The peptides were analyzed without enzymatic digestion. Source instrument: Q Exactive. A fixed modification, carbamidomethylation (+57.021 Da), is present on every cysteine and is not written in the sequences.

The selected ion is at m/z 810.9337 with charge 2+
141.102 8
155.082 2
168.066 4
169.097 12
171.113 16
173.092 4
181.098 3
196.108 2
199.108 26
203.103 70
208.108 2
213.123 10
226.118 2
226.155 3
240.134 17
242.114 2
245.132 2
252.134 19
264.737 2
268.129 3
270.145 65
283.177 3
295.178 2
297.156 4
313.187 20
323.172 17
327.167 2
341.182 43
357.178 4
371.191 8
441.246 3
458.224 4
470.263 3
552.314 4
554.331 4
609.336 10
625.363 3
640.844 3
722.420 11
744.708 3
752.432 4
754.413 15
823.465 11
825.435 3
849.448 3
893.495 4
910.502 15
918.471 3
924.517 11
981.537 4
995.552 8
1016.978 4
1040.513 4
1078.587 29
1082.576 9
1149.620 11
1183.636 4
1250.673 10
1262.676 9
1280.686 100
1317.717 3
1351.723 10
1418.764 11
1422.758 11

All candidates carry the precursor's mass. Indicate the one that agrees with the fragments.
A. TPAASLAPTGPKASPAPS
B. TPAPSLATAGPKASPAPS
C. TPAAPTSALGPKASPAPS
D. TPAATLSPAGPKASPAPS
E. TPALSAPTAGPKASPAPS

C - TPAAPTSALGPKASPAPS.

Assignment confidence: very strong
Explained peaks: 1280.686 is y14, 203.103 is y2, 270.145 is b3, 341.182 is b4, 199.108 is b2, 313.187 is a4, 252.134 is b3-H2O, 323.172 is b4-H2O, 240.134 is internal PAA, 171.113 is a2, 754.413 is y8, 169.097 is internal PA, 1422.758 is y16, 1418.764 is b16, 924.517 is y10, 1250.673 is b14, 1351.723 is y15, 1082.576 is y12, 1262.676 is y14-H2O, 995.552 is y11, 141.102 is internal PA-CO, 371.191 is y4, 458.224 is y5, 552.314 is internal PKASPA, 357.178 is internal APTS, 1183.636 is y13, 283.177 is internal GPK, 226.155 is internal PK, 181.098 is b2-H2O, 470.263 is internal PTSAL, 640.844 is y14^2, 849.448 is b10-H2O, 155.082 is internal GP, 327.167 is internal ASPA